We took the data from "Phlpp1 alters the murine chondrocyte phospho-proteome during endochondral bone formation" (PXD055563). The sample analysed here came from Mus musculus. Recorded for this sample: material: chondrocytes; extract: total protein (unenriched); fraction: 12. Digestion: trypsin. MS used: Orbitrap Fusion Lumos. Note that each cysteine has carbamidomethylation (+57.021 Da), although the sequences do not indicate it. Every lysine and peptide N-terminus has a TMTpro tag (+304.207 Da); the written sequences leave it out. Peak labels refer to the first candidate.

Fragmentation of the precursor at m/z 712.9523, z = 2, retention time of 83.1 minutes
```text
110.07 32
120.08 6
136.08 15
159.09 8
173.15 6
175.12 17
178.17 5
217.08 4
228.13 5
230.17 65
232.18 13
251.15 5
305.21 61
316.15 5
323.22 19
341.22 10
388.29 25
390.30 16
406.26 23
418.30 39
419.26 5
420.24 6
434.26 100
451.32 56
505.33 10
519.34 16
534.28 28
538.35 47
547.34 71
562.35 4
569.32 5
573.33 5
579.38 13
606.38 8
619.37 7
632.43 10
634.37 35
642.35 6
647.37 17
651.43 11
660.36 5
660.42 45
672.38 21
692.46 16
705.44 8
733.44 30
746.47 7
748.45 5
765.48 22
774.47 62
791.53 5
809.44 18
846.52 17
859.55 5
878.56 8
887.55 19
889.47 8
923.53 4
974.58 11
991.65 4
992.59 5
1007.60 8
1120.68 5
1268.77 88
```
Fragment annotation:
y1 +K: 451.32
y2 +S: 538.35
y3 +I: 651.43
y4 +N: 765.48
y5 +I: 878.56
y6 +L: 991.65
b1 +E: 434.26
b2 +L: 547.34
b3 +I: 660.42
b4 +N: 774.47
b5 +I: 887.55
b6 +S: 974.58
y4-NH3: 748.45
a1: 406.26
a2: 519.34
a3: 632.43
a4: 746.47
a5: 859.55
IN internal: 228.13
LIN internal: 341.22
intact tag: 305.21
Hits:
1) ELINISK (0.99)
Monoisotopic mass: 1423.8896 Da; Intensity explained: 47%; Cleavages seen: 6 of 6; Observed mass: 1423.890 Da